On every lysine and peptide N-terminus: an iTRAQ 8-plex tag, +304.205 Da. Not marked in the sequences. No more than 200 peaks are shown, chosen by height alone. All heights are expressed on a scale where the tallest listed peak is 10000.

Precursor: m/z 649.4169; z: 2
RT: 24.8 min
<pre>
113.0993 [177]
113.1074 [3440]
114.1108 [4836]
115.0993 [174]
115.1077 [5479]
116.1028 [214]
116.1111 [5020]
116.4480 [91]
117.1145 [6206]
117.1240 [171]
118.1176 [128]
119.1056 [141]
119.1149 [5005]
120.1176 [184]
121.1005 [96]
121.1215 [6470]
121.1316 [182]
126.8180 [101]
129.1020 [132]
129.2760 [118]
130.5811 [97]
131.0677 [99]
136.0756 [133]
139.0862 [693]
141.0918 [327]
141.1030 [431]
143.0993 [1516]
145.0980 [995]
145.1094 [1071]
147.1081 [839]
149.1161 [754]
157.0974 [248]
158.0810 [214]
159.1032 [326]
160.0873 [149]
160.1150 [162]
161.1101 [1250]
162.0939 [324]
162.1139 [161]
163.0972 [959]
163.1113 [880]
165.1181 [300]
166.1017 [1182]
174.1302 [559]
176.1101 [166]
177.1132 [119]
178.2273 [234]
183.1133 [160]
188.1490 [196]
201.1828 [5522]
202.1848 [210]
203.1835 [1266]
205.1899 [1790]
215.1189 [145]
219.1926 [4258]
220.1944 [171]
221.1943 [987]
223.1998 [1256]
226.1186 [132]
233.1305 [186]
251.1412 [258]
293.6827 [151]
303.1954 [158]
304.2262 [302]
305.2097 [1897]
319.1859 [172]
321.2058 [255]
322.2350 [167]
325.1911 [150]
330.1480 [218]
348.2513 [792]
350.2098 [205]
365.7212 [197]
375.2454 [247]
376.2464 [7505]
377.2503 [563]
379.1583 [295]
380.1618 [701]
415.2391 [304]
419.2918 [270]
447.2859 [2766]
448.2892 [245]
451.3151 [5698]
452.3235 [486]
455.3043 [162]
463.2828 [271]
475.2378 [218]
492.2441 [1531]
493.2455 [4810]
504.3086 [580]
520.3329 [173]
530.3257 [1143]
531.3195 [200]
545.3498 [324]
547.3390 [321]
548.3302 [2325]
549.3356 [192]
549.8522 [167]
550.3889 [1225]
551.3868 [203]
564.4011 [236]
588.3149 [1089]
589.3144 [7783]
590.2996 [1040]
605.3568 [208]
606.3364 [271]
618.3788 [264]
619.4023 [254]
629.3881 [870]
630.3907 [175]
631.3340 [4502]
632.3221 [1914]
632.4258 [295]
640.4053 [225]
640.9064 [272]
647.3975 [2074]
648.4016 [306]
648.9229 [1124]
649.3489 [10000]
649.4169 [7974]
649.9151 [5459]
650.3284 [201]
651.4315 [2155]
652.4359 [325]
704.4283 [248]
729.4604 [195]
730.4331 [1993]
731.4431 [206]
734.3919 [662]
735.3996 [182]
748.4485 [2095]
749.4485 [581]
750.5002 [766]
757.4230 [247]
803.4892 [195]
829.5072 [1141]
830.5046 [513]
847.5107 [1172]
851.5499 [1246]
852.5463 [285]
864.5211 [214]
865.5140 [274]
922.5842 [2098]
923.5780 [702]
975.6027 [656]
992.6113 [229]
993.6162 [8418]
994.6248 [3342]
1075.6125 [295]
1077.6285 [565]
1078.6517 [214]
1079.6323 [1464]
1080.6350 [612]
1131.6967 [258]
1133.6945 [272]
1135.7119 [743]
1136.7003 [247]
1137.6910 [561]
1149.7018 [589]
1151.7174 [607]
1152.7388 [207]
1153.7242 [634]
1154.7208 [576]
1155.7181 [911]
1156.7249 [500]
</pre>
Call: AATVTVK
Assignment confidence: secure
Elemental formula: C44[13C]14H104N14[15N]2O16
Theoretical neutral mass: 1296.8227 Da
Mass error: -2.6 ppm
Intensity explained: 49%
Bond coverage: 6 of 6
Precursor neutral mass: 1296.819 Da
Residues the ladder does not order: none
Ion assignments:
649.4169,prec^2
376.2464,b1
121.1215,reporter
117.1145,reporter
451.3151,y1
115.1077,reporter
649.9151,prec^2 13C
116.1111,reporter
119.1149,reporter
114.1108,reporter
113.1074,reporter
447.2859,b2
548.3302,b3
651.4315,y3
922.5842,y6
748.4485,b5
647.3975,b4
730.4331,b5-H2O
305.2097,intact tag
851.5499,y5
550.3889,y2
847.5107,b6
530.3257,b3-H2O
829.5072,b6-H2O
629.3881,b4-H2O
348.2513,a1
750.5002,y4
749.4485,b5 13C
377.2503,b1 13C
830.5046,b6-H2O 13C
652.4359,y3 13C
648.4016,b4 13C
852.5463,y5 13C
640.9064,prec-NH3^2
419.2918,a2
619.4023,a4
448.2892,b2 13C
640.4053,prec-H2O^2
116.1028,reporter
731.4431,b5-H2O 13C
549.3356,b3 13C
120.1176,reporter
630.3907,b4-H2O 13C
520.3329,a3
119.1056,reporter
118.1176,reporter

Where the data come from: This sample is of Bos taurus origin. Sample details: material: serum; extract: abundant protein depletion (ProteoMiner), tryptic peptides. The protease here was trypsin. Instrument and fragmentation method: LTQ Orbitrap, HCD.